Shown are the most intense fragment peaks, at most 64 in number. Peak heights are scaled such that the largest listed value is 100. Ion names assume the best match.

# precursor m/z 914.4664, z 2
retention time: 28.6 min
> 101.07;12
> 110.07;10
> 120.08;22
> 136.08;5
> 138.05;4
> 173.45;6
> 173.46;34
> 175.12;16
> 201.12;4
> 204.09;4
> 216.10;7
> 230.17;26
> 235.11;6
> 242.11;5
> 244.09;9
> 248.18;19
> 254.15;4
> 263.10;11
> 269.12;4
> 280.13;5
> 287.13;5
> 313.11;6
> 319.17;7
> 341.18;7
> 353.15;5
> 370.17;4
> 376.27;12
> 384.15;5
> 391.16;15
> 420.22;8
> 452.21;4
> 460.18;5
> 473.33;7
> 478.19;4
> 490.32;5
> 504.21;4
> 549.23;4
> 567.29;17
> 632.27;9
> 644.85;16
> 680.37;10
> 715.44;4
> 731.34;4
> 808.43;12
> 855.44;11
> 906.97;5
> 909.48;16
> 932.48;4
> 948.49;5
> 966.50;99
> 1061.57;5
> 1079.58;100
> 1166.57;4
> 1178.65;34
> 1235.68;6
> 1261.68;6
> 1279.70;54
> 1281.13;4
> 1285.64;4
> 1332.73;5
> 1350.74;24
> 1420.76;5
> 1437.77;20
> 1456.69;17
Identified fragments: 175.12 -> y1; 319.17 -> y3; 420.22 -> y4; 567.29 -> y5; 680.37 -> y6; 808.43 -> y7; 909.48 -> y8; 966.50 -> y9; 1079.58 -> y10; 1178.65 -> y11; 1279.70 -> y12; 1350.74 -> y13; 1437.77 -> y14; 263.10 -> b2; 391.16 -> b3; 478.19 -> b4; 549.23 -> b5; 948.49 -> y9-H2O; 1061.57 -> y10-H2O; 1261.68 -> y12-H2O; 1332.73 -> y13-H2O; 460.18 -> b4-H2O; 632.27 -> b6-H2O; 731.34 -> b7-H2O; 235.11 -> a2; 201.12 -> int. TV; 216.10 -> int. QS; 244.09 -> int. DQ; 269.12 -> int. QSA-H2O; 287.13 -> int. QSA; 101.07 -> Q immonium; 120.08 -> F immonium
Ranked matches:
1. FDQSATVLGTQIFTSGR, 0.99
Theoretical neutral mass: 1826.9163 Da | Matched intensity: 68% | Bonds covered: 14 of 16 | Taxon: Homo sapiens | Neutral mass: 1826.918 Da | Stretches of unproven order: F1-D2, S15-G16

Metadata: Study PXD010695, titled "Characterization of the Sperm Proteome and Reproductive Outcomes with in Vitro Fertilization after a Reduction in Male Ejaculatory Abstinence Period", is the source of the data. The sample was prepared from Homo sapiens. The sample: material: sperm from semen; clinical group: normal. Peptides were generated by digestion with trypsin. Tandem mass spectra were obtained on Orbitrap Fusion by means of HCD fragmentation.